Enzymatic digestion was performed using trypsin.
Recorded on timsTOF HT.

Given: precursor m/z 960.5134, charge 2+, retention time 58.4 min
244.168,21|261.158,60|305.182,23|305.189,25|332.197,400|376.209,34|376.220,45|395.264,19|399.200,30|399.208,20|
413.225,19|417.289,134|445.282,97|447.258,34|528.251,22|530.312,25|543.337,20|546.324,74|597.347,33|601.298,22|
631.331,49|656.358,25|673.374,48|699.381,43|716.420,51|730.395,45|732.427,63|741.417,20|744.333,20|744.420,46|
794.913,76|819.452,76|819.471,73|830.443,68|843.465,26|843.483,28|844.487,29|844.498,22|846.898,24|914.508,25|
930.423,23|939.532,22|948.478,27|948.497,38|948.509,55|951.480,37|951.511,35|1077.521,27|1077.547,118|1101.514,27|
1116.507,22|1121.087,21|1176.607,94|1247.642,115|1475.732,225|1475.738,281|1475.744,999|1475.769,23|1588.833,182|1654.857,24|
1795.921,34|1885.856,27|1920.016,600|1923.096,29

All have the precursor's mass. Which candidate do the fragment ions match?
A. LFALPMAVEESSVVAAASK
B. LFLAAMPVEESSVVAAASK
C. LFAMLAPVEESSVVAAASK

A: LFALPMAVEESSVVAAASK. Matched fragment ions of the b and y series: 20 for A, 15 for B and 16 for C.

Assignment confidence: almost certain
Assigned peaks:
y3 305.182
y4 376.220
y5 447.258
y6 546.324
y8 732.427
y9 819.452
y10 948.497
y11 1077.547
y12 1176.607
y13 1247.642
y15 1475.744
y16 1588.833
y16^2+ 794.913
y17^2+ 830.443
b2 261.158
b3 332.197
b4 445.282
b6 673.374
b7 744.420
b8 843.483
a4 417.289
a7 716.420
precursor-H2O^2+ 951.511
precursor 1920.016
internal PMAV 399.208
internal ALPM 413.225
internal PMAVE 528.251
b8 M+1 844.487